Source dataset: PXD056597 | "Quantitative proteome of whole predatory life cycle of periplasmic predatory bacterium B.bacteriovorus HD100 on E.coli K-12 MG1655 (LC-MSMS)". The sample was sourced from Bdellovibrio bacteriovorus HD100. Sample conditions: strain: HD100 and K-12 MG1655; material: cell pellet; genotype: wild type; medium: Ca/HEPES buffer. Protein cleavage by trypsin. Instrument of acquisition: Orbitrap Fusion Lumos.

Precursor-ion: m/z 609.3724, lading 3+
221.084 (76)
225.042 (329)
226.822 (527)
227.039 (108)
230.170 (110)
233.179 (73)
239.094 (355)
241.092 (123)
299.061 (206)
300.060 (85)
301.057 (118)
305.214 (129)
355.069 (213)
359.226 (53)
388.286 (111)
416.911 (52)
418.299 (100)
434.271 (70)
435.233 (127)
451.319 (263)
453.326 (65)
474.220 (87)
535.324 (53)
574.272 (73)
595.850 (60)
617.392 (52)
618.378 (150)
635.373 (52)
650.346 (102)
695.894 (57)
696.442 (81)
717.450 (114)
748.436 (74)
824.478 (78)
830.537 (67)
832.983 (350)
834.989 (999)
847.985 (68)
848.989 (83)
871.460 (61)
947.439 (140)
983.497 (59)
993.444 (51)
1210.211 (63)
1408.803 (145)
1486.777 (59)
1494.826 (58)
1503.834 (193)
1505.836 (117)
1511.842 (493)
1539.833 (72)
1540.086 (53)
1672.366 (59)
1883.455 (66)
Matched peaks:
y3 +PYR: 435.233
y4++ +K(tmtpro): 434.271
y9: 1408.803
b1 +(tmtpro)-L: 418.299
b3 +AE: 618.378
b4 +V: 717.450
b5 +L: 830.537
b7++ +EK(tmtpro): 696.442
y9-H2O++: 695.894
tag ion: 305.214
Interpretation: (tmtpro)-LAEVLEK(tmtpro)PYR
Assignment confidence: highly likely, 90%
Theoretical neutral mass: 1825.0959 Da; Mass error: -0.3 ppm; Share of listed intensity explained: 14%; Backbone bonds with an ion: 6 of 9; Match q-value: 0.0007; Source protein: Amidophosphoribosyltransferase (purF, Q6MIY5); Organism: Bdellovibrio bacteriovorus; Precursor neutral mass: 1825.095 Da